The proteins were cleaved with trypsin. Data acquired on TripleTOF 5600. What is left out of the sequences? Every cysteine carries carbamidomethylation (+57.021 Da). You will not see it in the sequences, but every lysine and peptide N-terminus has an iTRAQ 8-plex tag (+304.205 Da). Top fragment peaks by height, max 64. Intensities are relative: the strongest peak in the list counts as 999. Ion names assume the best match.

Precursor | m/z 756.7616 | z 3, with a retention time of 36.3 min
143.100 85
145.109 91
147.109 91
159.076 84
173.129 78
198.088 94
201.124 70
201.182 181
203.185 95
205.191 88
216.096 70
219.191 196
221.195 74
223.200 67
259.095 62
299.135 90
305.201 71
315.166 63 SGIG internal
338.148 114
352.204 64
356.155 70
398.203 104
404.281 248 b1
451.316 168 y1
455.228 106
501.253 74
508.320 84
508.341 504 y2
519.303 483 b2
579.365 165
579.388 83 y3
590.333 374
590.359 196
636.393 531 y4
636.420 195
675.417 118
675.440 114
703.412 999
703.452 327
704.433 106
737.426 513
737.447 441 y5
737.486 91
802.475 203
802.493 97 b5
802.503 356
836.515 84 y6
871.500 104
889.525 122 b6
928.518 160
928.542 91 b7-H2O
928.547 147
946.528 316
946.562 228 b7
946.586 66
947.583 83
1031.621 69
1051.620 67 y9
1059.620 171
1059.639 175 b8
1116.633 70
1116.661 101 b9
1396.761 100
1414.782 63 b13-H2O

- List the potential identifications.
  VDALVSGIGTGGTVTGAGK, 99%

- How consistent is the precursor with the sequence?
  Compared with the calculated m/z (756.7722), the error amounts to -13.9 ppm.

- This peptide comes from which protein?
  Cysteine synthase (Ahy_A09g044323, A0A445BK32), residues 176 to 194 (other genes whose proteins hold it: 1).

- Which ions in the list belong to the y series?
  y1, y2, y3, y4, y5, y6 and y9.

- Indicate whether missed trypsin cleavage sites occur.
  Missed sites: 0.